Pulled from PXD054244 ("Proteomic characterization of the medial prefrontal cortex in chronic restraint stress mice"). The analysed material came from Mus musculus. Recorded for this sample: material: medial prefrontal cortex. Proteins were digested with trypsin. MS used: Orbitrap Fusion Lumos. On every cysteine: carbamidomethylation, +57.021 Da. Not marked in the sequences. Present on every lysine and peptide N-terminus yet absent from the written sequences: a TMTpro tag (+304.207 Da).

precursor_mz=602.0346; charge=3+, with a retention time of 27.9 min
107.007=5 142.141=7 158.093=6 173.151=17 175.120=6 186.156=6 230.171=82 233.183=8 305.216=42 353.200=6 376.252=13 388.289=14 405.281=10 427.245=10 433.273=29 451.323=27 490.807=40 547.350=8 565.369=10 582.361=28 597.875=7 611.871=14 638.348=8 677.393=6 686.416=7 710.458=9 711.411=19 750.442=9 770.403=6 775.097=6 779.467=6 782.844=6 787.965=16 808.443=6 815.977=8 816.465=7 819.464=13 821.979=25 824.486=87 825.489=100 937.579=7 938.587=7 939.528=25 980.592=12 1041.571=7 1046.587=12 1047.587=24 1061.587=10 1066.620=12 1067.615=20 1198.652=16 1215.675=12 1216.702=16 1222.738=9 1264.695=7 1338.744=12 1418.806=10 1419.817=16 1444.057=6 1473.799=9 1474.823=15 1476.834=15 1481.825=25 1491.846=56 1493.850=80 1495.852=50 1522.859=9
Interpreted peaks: y1 +K 451.323; y2 +M 582.361; y3 +E 711.411; y4 +L 824.486; y5 +D 939.528; y6^2 +K 686.416; b1 +Q 433.273; b3^2 +KD 490.807; b4^2 +L 547.350; b5 +E 1222.738; b5^2 611.871; b6^2 +M 677.393; a1 405.281; tag ion 305.216
Match: QKDLEMK [almost certain]
Chemical formula: C61[13C]21H141N13[15N]6O22S | Precursor mass error: +4.1 ppm | Intensity explained: 28% | Backbone bonds with an ion: 6 of 6 | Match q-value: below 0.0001 | Source protein: Growth arrest-specific protein 7 (Gas7, Q60780) | Position in protein: 292-298 | Taxon: Mus musculus | Measured neutral mass: 1803.082 Da | Residues whose order the peaks leave open: none